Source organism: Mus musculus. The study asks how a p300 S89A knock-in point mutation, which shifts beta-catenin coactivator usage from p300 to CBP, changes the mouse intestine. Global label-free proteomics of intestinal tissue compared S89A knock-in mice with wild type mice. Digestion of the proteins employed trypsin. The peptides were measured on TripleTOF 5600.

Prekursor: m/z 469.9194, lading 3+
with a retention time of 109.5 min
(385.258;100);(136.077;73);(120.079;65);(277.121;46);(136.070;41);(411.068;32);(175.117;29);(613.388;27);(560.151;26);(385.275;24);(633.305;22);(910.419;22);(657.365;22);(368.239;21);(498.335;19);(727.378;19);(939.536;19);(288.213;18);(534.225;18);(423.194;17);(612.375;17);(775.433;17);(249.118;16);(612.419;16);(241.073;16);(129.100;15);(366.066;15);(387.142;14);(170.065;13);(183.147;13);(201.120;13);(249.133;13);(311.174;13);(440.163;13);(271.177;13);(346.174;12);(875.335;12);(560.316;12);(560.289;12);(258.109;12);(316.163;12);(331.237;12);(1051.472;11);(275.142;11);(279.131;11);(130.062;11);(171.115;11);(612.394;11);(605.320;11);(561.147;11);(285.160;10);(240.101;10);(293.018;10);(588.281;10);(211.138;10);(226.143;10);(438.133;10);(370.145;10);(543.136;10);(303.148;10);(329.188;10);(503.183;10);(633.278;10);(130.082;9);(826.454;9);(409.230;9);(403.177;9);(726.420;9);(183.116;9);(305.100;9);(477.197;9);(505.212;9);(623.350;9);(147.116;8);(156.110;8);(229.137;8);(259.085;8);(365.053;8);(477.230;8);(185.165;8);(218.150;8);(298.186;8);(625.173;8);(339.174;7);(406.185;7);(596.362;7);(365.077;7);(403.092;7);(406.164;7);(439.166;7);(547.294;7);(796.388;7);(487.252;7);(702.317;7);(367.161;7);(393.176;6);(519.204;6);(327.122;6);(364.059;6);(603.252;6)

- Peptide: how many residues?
  Number of residues: 11.

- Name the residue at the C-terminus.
  Arginine, R.

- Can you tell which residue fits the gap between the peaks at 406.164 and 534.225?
  Gap of 128.061 observed, consistent with residue mass 128.059 for glutamine (Q).

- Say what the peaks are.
  y_1 +R 175.117, y_2 +I 288.213, y_3 +P 385.258, y_4 +I 498.335, y_5 +N 612.375, y_6 +Y 775.433, b_2 +FE 277.121, b_3 +E 406.164, b_4 +Q 534.225, b_5 +V 633.278, b_6 +Y 796.388, b_7 +N 910.419, y_2-NH3 271.177, y_3-NH3 368.239, y_5-NH3 2+ 298.186, a_2 249.118, imm. F 120.079, imm. Y 136.077

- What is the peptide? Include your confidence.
  FEEQVYNIPIR
Certainty: 99%

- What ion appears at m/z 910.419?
  The signal at m/z 910.419 is annotated b_7: the first 7 residues (FEEQVYN), charge 1+.

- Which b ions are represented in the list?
  b2, b3, b4, b5, b6 and b7.

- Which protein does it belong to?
  Cadherin-17 (Cdh17, Q9R100), residues 734 to 744.